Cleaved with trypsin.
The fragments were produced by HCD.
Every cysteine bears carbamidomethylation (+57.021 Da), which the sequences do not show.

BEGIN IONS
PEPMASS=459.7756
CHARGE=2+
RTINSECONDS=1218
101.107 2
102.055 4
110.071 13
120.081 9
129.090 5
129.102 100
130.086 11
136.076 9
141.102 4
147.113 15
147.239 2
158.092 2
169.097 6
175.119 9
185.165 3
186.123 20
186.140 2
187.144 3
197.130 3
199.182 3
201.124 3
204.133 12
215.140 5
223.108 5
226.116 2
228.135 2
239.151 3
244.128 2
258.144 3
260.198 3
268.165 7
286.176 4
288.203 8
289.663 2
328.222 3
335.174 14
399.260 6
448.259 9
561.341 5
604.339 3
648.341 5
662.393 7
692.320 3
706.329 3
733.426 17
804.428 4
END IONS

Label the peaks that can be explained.
ion	m/z
imm. K	101.107
y1-H2O	129.102
y1-NH3	130.086
y1	147.113
b2-NH3	169.097
b2	186.123
y2	204.133
b3-H2O	239.151
int. ATI-H2O	268.165
int. ATI	286.176
int. TIL	328.222
y3	335.174
int. ATIL	399.260
y4	448.259
y5	561.341
y6	662.393
y7	733.426

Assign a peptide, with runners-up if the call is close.
GKATILMGK
Match probability: 99%

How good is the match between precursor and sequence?
Error -0.2 ppm vs. calculated m/z 459.7757.

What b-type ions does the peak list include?
b2.

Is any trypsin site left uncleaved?
1 left uncut: after K2.

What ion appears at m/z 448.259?
The identity of the m/z 448.259 peak is y4: the last 4 residues (LMGK), charge 1+.